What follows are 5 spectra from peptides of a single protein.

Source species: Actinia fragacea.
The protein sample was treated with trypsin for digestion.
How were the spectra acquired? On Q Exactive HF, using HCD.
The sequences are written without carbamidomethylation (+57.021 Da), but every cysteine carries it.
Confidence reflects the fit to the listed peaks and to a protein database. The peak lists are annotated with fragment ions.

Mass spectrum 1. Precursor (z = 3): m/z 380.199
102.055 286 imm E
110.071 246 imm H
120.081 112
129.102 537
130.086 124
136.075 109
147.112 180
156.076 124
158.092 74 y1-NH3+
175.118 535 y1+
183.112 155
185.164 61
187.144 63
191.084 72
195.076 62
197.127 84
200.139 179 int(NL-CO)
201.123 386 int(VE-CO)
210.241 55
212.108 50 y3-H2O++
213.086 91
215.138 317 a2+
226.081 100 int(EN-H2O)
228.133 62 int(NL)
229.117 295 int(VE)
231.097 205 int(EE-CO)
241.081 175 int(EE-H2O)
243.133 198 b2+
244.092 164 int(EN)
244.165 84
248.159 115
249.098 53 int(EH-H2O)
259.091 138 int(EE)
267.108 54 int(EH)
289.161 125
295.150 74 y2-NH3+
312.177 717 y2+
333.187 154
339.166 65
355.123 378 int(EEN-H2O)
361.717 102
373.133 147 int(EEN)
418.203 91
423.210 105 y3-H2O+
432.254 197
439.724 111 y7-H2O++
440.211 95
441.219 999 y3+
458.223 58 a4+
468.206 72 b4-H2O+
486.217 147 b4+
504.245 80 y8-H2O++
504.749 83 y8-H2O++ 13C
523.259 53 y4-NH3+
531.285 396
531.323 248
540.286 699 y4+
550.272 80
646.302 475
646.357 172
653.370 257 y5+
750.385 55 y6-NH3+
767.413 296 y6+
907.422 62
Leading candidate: IEENLVEHR [0.99]

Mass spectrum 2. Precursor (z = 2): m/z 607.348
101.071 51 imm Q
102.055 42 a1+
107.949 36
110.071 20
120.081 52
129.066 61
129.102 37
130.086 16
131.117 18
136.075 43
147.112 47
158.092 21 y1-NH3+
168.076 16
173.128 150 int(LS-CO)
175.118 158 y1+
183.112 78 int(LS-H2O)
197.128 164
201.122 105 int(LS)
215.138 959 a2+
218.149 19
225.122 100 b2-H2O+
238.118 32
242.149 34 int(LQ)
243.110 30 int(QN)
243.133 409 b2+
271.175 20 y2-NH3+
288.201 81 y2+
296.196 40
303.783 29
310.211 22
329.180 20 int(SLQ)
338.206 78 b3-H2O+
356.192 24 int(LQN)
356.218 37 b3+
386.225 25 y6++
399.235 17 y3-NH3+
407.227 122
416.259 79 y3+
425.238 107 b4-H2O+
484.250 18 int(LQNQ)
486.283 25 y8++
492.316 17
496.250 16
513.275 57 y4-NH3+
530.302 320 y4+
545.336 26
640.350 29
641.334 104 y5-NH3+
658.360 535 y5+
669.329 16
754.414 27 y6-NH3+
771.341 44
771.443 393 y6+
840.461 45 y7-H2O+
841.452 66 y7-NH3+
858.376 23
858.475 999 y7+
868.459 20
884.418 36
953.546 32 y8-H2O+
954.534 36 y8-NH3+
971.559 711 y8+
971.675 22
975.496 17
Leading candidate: EILSLQNQLR [0.99]

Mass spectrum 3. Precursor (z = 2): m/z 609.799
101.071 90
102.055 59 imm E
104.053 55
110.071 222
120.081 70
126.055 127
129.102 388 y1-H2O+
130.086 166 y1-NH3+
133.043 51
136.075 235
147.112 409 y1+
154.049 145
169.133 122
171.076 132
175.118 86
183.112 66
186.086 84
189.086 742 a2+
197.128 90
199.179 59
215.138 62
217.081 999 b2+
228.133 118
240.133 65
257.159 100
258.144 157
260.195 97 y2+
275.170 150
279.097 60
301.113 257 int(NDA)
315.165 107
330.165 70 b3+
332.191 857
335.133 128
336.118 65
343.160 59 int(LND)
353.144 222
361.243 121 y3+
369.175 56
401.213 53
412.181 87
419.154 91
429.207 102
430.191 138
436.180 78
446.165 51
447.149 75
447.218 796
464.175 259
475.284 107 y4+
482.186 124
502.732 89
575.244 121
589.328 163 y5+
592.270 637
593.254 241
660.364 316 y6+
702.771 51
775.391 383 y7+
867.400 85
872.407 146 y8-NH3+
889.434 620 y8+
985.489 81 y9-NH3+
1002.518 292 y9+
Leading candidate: SELNDANNTLK [0.99]

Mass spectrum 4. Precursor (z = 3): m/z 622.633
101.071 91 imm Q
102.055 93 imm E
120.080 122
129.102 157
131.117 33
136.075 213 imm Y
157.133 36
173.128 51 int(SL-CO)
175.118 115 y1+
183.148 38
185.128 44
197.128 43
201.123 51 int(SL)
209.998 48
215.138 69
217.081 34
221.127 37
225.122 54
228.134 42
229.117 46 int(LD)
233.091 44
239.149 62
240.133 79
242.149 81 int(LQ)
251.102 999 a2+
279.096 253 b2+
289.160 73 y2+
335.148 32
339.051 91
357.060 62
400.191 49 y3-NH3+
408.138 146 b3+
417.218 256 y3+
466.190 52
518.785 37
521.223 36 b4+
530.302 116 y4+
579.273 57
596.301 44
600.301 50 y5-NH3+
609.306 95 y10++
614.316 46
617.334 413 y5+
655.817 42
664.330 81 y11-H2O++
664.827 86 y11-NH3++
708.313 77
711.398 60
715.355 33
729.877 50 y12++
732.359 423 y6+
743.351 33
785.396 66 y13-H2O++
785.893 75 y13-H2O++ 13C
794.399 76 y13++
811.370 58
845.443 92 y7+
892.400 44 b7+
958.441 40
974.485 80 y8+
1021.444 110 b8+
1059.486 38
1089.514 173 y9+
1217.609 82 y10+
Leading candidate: DYELQKDELDSLQNR [0.99]

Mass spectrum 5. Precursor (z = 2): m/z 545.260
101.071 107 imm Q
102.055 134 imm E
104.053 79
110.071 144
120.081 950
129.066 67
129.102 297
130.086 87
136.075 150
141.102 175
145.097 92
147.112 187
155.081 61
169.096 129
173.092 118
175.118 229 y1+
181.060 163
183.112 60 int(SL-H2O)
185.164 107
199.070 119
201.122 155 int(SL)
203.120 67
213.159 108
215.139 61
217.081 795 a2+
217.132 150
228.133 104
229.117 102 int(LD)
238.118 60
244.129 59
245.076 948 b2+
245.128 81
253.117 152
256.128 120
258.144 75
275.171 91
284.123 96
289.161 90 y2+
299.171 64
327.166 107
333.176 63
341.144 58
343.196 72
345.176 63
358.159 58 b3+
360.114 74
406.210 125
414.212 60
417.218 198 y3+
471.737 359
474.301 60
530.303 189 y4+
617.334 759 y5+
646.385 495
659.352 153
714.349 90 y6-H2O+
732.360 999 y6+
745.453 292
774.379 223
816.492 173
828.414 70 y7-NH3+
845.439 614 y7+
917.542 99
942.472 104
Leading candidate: DELDSLQNR [0.99]

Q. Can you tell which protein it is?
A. GRIP and coiled-coil domain-containing protein 2-like (LOC116301995, A0A6P8IJG5, Actinia tenebrosa).